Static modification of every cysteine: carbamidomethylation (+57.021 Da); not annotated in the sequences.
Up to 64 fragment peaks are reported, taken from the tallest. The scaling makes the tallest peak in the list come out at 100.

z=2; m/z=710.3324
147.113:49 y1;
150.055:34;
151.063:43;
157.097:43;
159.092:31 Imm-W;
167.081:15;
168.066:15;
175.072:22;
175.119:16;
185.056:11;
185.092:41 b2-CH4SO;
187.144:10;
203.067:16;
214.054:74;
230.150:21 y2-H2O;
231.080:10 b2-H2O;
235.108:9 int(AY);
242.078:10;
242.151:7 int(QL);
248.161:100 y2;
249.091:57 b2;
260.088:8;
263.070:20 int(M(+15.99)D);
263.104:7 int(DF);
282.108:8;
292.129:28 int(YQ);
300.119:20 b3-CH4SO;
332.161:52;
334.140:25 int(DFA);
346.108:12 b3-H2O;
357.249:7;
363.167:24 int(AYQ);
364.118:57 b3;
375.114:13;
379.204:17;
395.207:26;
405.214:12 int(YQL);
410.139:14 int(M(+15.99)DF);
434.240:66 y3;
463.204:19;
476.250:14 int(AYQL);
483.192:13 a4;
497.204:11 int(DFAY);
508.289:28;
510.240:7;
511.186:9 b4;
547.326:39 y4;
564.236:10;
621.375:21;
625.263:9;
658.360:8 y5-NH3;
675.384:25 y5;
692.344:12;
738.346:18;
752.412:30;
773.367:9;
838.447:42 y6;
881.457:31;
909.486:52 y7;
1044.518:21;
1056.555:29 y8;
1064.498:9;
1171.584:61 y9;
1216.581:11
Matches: {"TM(+15.99)DFAYQLWTK": "confident"}
Modifications: oxidation on M2
Elemental formula: C66H94N14O19S
Bonds covered: 9 of 10
Cleavage: one end was not made by the enzyme
Residues the ladder does not order: T1-M2

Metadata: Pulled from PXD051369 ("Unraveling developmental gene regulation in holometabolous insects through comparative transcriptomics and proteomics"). Organism of origin: Bombyx mori. Experimental condition: material: whole animal; time: egg, freshly laid (white); stage: egg. Proteolysis: trypsin. Peptides were fragmented with HCD and the spectra were recorded on Orbitrap Exploris 480.